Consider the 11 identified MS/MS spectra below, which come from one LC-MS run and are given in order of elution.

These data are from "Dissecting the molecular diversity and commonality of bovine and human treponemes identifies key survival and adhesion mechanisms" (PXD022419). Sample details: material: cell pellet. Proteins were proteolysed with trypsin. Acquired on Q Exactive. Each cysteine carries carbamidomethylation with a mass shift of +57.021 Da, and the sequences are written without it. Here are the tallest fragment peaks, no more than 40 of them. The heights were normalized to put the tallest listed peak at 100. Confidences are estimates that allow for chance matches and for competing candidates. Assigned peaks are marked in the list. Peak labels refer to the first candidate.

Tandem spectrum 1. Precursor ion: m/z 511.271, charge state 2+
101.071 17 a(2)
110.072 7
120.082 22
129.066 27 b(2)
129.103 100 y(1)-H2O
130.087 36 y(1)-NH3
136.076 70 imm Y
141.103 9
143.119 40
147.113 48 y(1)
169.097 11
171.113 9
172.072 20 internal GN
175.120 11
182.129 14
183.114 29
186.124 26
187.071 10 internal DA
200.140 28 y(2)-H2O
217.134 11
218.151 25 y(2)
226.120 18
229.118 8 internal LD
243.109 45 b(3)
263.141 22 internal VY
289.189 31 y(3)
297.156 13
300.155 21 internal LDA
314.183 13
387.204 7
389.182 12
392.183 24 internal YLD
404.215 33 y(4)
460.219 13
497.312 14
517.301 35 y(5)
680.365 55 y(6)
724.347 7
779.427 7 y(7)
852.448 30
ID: AGNVYLDAAK
Confidence: 99%
Alternative assignments: -
PTMs: none
Elemental formula: C45H72N12O15
Source protein: UDP-N-acetylmuramoylalanine--D-glutamate ligase (murD, A0AAE6IUK7)
Protein positions: 89-98
Stretches of unproven order: A1-G2

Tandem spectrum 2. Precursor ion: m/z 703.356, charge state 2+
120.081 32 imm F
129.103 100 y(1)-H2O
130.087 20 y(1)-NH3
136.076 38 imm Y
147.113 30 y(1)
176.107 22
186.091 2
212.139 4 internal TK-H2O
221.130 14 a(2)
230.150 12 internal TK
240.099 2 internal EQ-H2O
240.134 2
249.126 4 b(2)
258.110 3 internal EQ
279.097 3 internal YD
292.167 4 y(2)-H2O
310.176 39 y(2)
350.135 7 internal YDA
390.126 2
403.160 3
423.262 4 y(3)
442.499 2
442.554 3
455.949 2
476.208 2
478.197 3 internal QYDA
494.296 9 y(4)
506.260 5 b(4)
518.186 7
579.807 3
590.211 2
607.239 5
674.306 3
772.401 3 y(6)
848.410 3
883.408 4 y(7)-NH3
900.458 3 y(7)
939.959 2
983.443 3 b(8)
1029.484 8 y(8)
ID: FTKEQYDAIYK
Confidence: 99%
Alternative assignments: -
PTMs: none
Elemental formula: C66H96N14O20
Source protein: BMP family ABC transporter substrate-binding protein (FUT82_12460, A0AAE6M7N3)
Protein positions: 332-342
Stretches of unproven order: F1-T2, Y6-D7

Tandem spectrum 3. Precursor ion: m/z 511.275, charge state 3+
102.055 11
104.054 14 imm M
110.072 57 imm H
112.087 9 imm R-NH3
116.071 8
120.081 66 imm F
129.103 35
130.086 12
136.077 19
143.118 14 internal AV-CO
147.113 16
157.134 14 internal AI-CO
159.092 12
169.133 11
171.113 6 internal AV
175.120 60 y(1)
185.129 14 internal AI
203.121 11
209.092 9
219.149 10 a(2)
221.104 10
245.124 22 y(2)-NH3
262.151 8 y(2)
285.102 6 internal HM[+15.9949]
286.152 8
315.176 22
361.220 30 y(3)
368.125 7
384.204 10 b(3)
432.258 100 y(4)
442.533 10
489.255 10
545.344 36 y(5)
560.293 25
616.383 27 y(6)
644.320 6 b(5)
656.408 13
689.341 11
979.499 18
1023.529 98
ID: FVHM[+15.9949]LNGTAIAVSR
Confidence: 98%
Alternative assignments: -
PTMs: oxidation on M4
Elemental formula: C67H110N20O19S
Source protein: Serine--tRNA ligase (serS, A0A0B7GRK3)
Protein positions: 381-394
Stretches of unproven order: F1-H3, M4-L5, N6-T8

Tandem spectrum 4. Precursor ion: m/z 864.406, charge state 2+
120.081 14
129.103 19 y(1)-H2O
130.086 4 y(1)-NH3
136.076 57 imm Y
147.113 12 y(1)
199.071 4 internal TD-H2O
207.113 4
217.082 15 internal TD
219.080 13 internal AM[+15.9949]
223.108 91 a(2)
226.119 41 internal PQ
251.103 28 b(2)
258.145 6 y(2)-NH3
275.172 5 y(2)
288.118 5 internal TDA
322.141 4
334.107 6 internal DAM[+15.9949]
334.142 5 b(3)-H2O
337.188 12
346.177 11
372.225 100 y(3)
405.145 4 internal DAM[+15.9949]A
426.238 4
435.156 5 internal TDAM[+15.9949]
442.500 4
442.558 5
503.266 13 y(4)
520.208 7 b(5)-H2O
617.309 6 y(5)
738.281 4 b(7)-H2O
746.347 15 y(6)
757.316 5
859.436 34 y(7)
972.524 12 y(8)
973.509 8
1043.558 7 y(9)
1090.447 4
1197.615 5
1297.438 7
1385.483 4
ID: SYTDAM[+15.9949]AILENMPQK
Confidence: 99%
Alternative assignments: -
PTMs: oxidation on M6
Elemental formula: C73H118N18O26S2
Source protein: Large ribosomal subunit protein uL22 (rplV, A0A0B7H2S4)
Protein positions: 32-46
Stretches of unproven order: S1-Y2, T3-M6

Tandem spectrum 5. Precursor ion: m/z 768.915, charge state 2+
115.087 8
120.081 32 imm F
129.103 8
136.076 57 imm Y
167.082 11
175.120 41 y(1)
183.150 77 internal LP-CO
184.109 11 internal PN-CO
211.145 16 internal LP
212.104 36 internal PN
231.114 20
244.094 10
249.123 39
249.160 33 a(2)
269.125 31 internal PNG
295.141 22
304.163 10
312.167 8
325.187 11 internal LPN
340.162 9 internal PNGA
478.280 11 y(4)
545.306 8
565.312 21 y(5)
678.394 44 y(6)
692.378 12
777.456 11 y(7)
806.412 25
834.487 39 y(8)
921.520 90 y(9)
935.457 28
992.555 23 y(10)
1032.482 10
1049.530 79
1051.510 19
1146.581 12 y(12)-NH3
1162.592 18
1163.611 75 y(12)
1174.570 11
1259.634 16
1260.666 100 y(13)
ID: YLPNGASGVISFGVR
Confidence: 99%
Alternative assignments: -
PTMs: none
Elemental formula: C70H109N19O20
Source protein: Cys/Met metabolism PLP-dependent enzyme (Modular protein) (FUT82_05550, A0A0B7GZS7)
Protein positions: 334-348
Stretches of unproven order: Y1-L2, N4-G5, F12-V14
Probable second peptide in the scan: EFPINENFQIER (2+), giving 304.163 = y(2); 545.306 = y(4); 692.378 = y(5); 806.412 = y(6); 935.457 = y(7); 1162.592 = y(9); 1259.634 = y(10)

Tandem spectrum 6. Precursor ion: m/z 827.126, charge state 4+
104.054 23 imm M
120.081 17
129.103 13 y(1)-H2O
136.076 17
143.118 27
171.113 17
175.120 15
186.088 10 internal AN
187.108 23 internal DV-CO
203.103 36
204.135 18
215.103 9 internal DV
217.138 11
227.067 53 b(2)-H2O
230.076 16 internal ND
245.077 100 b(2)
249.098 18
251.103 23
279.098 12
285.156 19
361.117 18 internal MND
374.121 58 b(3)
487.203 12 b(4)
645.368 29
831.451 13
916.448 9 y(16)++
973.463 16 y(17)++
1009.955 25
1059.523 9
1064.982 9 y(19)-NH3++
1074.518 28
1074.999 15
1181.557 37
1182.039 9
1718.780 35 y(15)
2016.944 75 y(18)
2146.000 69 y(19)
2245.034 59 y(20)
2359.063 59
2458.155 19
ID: [+42.0106]-SDEIMNDVDVEANIQENMREEEQGAGGRK
Confidence: 90%
Alternative assignments: -
PTMs: acetylation on the N-terminus
Elemental formula: C131H213N41O55S2
Source protein: Small ribosomal subunit protein bS18 (rpsR, A0A0B7GW71)
Protein positions: 2-30
Stretches of unproven order: S1-D2, M5-D9, Q15-K29

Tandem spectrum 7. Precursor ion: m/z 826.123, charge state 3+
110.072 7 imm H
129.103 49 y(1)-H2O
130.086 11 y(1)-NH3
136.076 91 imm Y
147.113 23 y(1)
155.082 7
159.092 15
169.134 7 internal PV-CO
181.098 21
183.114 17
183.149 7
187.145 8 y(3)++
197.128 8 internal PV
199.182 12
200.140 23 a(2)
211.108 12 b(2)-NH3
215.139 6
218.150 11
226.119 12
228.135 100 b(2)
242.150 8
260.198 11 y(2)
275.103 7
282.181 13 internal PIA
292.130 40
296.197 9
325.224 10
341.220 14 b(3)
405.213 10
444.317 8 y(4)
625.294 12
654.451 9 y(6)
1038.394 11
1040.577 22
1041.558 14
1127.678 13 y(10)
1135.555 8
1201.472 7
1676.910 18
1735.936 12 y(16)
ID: INILDTAPEGTHSPVNYPIAIIK
Confidence: 90%
Alternative assignments: -
PTMs: none
Elemental formula: C113H182N28O34
Source protein: Molybdate ABC transporter substrate-binding protein (yvgL, A0A0B7GW14)
Protein positions: 201-223
Stretches of unproven order: I1-N2, L4-A7, P8-S13, P14-Y17, P18-I19

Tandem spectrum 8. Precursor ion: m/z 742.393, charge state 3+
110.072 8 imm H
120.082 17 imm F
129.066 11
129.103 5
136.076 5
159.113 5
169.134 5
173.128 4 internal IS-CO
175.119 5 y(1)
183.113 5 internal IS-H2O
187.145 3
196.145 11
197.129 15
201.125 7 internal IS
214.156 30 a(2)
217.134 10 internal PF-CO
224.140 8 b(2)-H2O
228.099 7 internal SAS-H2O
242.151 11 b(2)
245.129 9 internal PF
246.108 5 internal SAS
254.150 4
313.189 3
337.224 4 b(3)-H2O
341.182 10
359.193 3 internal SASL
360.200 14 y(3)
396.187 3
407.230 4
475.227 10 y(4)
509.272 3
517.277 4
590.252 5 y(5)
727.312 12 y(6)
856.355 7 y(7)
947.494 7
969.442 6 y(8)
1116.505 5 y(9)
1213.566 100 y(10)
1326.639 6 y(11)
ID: QIISVSASLIPFLEHDDANR
Confidence: 99%
Alternative assignments: -
PTMs: none
Elemental formula: C98H157N27O32
Stretches of unproven order: Q1-I2, I3-L9, A18-N19

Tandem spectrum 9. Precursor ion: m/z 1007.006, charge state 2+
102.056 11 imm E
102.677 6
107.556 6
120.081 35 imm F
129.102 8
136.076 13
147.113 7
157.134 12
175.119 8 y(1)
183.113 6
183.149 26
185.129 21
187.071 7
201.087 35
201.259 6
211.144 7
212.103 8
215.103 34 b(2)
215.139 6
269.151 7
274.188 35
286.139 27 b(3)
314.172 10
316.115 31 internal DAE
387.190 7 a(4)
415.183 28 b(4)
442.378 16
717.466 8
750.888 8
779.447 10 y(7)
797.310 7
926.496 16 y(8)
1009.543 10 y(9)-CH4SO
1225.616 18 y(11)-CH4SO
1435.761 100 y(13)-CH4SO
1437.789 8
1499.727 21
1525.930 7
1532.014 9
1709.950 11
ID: VDAEVPLSEM[+15.9949]FGFSTVLR
Confidence: 90%
Alternative assignments: -
PTMs: oxidation on M10
Elemental formula: C90H141N21O29S
Source protein: Elongation factor G (fusA, A0A0B7GY56)
Protein positions: 638-655
Stretches of unproven order: V1-D2, V5-M10, G12-L17

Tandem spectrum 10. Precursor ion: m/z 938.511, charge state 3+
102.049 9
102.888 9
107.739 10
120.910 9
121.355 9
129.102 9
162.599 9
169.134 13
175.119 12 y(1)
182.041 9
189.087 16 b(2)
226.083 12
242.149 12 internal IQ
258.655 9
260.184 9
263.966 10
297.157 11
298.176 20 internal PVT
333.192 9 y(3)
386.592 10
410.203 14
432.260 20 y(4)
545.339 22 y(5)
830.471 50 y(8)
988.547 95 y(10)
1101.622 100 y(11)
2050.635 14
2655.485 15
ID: TSVSAPVTMGDVIIQNVLGTGIDIVASR
Confidence: 90%
Alternative assignments: -
PTMs: none
Elemental formula: C121H209N33O41S
Source protein: DUF1667 domain-containing protein (FUT82_04430, A0A0B7GXR5)
Protein positions: 86-113
Stretches of unproven order: T1-S2, V3-V17, G19-T20, G21-D23, A26-S27

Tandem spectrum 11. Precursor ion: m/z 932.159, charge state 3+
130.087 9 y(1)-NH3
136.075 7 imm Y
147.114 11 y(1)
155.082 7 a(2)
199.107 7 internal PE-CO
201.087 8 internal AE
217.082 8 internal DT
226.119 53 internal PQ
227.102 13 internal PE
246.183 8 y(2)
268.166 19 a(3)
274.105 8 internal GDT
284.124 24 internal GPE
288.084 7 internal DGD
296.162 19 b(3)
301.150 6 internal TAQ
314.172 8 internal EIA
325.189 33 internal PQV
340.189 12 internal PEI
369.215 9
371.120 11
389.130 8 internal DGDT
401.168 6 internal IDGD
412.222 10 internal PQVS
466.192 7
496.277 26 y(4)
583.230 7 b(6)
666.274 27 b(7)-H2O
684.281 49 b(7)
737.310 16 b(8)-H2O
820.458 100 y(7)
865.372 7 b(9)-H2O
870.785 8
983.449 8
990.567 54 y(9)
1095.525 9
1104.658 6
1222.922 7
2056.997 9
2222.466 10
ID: [-17.0265]-QAIDGDTAQVGPEIAELLGLPQVSYVK
Confidence: 90%
Alternative assignments: -
PTMs: cyclisation to pyroglutamate on the N-terminus
Elemental formula: C125H200N30O42
Source protein: Electron transfer flavoprotein subunit beta (etfB, A0A0B7GYW9)
Protein positions: 118-144
Stretches of unproven order: Q1-I3, D4-D6, A8-L18, G19-L20, P21-V23, S24-Y25